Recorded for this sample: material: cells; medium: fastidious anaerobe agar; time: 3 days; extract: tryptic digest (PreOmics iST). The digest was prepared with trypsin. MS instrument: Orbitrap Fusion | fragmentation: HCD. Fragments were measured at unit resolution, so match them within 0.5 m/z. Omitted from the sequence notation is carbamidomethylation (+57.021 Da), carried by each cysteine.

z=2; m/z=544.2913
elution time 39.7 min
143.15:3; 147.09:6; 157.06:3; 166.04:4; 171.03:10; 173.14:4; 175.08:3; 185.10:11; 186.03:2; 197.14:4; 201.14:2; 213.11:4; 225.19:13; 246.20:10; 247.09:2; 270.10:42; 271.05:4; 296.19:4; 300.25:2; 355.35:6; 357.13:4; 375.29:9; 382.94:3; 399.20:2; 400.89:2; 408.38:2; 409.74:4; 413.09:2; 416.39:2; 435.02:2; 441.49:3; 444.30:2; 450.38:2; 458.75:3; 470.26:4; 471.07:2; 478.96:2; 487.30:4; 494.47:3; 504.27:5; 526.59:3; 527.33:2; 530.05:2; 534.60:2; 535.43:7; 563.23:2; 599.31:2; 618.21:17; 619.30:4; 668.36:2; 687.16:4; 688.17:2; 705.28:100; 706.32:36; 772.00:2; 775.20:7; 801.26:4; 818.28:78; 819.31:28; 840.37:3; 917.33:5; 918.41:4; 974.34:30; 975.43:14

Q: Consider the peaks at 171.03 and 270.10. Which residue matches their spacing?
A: The gap is 99.07, which matches valine (V), residue mass 99.07.

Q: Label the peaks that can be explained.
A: {"y6+": 705.28, "y7+": 818.28, "b3+": 270.10, "y6+ isotope": 706.32, "y9+": 974.34, "y7+ isotope": 819.31, "y5+": 618.21, "y9+ isotope": 975.43, "b2+": 171.03, "y2+": 246.20, "y3+": 375.29, "y8+": 917.33, "y4+": 504.27, "y5+ isotope": 619.30, "y3-H2O+": 357.13, "y7-NH3+": 801.26, "y6-H2O+": 687.16, "b5+": 470.26, "a2+": 143.15, "y1+": 175.08, "y1-H2O+": 157.06}

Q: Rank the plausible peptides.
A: {"LGVISNEEAR": "99%"}

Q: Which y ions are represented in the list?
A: y1, y2, y3, y4, y5, y6, y7, y8 and y9.

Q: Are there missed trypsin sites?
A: No site was missed.